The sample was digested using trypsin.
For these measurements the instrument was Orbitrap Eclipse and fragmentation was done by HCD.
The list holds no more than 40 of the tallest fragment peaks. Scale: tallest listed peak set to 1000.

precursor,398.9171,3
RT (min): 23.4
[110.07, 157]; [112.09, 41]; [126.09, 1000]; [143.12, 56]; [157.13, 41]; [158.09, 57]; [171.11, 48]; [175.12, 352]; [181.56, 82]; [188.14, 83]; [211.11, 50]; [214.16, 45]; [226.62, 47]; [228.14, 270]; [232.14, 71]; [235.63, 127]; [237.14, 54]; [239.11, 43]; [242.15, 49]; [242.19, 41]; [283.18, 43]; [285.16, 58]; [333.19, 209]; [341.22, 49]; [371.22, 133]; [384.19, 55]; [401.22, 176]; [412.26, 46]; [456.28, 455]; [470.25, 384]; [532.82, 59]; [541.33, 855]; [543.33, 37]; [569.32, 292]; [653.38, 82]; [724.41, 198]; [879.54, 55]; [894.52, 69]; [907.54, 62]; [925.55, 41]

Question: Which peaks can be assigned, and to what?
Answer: {"y1 +R": 175.12, "y3 +PE": 401.22, "y6^2+ +ALR": 371.22, "y7^2+ +K(ac)": 456.28, "y8^2+ +K(ac)": 541.33, "y1-NH3": 158.09, "y3-NH3": 384.19, "y5-NH3": 653.38, "y6-NH3": 724.41, "y7-NH3": 894.52, "y8-NH3^2+": 532.82, "internal-K(ac)A-CO": 214.16, "internal-K(ac)A": 242.15, "internal-K(ac)K(ac)": 341.22, "internal-K(ac)K(ac)A": 412.26, "immonium R-NH3": 112.09, "immonium K(ac)-NH3": 126.09, "immonium K(ac)": 143.12}

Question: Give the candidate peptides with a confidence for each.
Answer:
- IK(ac)K(ac)ALRPER [0.90]

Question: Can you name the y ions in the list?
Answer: y1, y3, y6, y7 and y8.